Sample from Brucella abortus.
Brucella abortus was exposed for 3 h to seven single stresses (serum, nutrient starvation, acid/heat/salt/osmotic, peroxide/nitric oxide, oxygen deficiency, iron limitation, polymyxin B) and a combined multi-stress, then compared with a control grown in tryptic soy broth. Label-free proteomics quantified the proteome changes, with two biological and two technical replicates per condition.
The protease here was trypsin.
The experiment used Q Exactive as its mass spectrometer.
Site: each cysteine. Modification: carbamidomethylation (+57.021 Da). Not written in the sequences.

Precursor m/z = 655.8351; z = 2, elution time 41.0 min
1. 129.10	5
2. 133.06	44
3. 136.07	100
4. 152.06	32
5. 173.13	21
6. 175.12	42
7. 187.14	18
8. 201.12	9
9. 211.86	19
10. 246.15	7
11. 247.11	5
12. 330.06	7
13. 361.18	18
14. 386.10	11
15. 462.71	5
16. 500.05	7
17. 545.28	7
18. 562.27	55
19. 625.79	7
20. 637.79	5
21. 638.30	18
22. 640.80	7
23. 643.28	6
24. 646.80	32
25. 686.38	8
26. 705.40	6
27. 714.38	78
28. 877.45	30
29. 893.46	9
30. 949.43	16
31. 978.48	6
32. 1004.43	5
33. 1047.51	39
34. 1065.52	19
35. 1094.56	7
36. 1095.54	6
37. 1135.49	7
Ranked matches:
  KGGVSDGIYTSLN (90%)
Mods: none
Formula: C56H91N15O21
Calculated monoisotopic mass: 1309.6514 Da
Share of listed intensity explained: 32%
Bond coverage: 5 of 12
Taxon: Brucella abortus
Neutral mass: 1309.656 Da
Cleavage: one end was not made by the enzyme
Stretches of unproven order: K1-I8
Fragment matches:
- 133.06: y1
- 246.15: y2
- 714.38: b8
- 877.45: b9
- 978.48: b10
- 1065.52: b11
- 1047.51: b11-H2O
- 686.38: a8